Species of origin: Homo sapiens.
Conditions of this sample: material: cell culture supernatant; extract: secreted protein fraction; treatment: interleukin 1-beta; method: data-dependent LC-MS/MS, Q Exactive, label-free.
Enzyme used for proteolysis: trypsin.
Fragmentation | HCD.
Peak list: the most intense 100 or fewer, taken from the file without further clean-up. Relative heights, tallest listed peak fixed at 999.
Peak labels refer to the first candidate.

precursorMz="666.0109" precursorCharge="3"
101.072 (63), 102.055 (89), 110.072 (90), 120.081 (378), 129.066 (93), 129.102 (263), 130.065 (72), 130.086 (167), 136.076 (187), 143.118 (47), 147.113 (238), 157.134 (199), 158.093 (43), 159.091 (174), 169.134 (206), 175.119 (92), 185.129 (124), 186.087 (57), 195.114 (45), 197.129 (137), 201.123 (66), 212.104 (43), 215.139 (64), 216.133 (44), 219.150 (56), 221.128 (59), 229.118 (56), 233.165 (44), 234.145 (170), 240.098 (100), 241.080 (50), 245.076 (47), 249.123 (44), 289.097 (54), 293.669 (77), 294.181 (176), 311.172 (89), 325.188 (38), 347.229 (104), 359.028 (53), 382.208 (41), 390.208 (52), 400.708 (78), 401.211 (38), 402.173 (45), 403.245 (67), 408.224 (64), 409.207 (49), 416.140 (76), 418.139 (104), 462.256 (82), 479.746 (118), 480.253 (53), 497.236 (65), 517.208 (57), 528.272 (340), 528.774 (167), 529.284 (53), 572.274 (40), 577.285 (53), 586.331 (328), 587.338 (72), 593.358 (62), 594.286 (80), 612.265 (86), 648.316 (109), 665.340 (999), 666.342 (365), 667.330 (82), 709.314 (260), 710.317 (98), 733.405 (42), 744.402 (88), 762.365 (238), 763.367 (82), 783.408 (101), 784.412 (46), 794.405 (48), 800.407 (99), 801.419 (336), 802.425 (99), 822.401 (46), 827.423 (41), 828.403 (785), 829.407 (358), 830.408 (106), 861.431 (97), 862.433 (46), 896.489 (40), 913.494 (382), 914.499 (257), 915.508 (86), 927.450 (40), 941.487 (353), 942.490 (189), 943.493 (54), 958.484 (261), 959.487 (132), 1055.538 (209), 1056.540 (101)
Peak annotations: 147.11: y1 +K | 234.15: y2 +S | 347.23: y3 +L | 462.26: y4 +D | 577.29: y5 +D | 648.32: y6 +A | 762.37: y7 +N | 861.43: y8 +V | 958.48: y9 +P | 479.75: y9 2+ | 1055.54: y10 +P | 528.27: y10 2+ | 403.25: b3 +FVR | 828.40: b6 +FDY | 941.49: b7 +I | 129.10: y1-H2O | 130.09: y1-NH3 | 216.13: y2-H2O | 219.15: a2 | 800.41: a6 | 913.49: a7 | 294.18: internal-PPV | 311.17: internal-PVN | 382.21: internal-PVNA | 408.22: internal-PPVN | 416.14: internal-NADD | 497.24: internal-PVNAD | 594.29: internal-PPVNAD | 612.27: internal-PVNADD | 120.08: imm. F | 136.08: imm. Y | 528.77: y10 2+ isotope | 763.37: y7 isotope | 829.41: b6 isotope | 830.41: b6 2nd isotope | 862.43: y8 isotope | 914.50: a7 isotope | 915.51: a7 2nd isotope | 942.49: b7 isotope | 943.49: b7 2nd isotope | 959.49: y9 isotope | 1056.54: y10 isotope
Proposed peptide: FVRFDYIPPVNADDLSK 99%
PTMs: none
Molecular formula: C93H138N22O27
Precursor mass error: +0.3 ppm
Share of listed intensity explained: 54%
Bonds covered: 12 of 16
Organism: Homo sapiens
Stretches of unproven order: F1-R3, F4-Y6